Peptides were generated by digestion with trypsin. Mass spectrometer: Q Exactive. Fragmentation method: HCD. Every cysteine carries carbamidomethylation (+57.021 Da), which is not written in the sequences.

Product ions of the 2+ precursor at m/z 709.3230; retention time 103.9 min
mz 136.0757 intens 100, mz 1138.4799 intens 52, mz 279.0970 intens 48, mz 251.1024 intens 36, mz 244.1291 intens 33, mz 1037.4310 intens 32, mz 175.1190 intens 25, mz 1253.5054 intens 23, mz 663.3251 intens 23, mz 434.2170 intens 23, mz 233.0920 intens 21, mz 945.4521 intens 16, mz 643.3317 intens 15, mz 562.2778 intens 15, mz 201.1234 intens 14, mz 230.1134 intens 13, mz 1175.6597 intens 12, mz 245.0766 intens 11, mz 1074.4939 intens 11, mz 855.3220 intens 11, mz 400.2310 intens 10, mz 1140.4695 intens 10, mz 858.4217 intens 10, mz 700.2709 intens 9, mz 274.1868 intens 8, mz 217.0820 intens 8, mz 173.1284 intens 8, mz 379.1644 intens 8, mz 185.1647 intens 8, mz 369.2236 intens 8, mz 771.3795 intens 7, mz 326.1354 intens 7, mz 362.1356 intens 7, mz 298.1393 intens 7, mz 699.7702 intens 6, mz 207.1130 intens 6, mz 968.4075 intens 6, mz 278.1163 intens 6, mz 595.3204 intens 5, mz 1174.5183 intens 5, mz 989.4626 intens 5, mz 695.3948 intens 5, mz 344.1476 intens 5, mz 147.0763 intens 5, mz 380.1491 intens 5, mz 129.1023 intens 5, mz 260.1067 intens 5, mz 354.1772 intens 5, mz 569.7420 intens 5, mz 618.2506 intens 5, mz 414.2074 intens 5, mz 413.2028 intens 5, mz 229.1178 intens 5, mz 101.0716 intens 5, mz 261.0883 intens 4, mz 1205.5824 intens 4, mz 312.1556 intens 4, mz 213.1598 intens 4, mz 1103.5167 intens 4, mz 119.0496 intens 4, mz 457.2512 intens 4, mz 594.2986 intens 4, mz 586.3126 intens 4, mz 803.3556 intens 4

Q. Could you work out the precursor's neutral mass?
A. From (m/z − 1.00728) × 2 we get 1416.631 Da.

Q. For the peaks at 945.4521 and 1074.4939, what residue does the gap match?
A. The residue mass of glutamate (E) is 129.0426, which matches the gap of 129.0418.

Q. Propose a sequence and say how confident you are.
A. EDVESSQGWRPQ (very strong, 99%)

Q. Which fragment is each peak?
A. 101.0716 = immonium Q, 147.0763 = y1, 217.0820 = a2, 244.1291 = y2, 245.0766 = b2, 326.1354 = b3-H2O, 344.1476 = b3, 400.2310 = y3, 586.3126 = y4, 643.3317 = y5, 858.4217 = y7, 945.4521 = y8, 1074.4939 = y9, 1174.5183 = b10

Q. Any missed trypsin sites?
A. None were missed.